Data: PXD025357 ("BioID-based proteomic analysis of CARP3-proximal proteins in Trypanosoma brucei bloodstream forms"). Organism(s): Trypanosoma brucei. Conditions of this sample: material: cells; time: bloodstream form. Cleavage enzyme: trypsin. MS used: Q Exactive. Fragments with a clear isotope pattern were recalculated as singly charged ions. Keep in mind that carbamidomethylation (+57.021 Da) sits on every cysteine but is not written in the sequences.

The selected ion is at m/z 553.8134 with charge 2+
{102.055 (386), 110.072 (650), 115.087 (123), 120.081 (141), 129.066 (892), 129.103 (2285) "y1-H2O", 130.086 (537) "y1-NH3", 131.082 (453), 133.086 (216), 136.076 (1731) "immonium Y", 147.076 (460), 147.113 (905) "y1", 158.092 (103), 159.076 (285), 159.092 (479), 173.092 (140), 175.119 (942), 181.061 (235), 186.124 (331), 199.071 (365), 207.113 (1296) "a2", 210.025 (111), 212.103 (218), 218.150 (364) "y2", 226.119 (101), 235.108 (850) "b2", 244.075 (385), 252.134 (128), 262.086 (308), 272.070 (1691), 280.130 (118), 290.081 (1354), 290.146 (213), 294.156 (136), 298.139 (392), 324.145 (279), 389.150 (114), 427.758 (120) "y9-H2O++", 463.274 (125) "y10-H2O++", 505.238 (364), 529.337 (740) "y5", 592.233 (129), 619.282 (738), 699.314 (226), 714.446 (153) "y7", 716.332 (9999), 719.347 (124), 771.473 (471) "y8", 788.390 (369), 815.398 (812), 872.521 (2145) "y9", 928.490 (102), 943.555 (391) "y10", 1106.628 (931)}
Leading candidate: YATGGKPITAK
Est. probability: 0.99
Not ruled out: nothing close
Calculated mass: 1105.6132 Da
Precursor error: -0.8 ppm
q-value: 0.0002
Source protein: Nuclear transmembrane protein (Tb10.70.3750, Q38BN5)
Protein positions: 104-114
Species: Trypanosoma brucei
Observed mass: 1105.612 Da
Order not fixed by the main ion series: G5-K6, P7-T9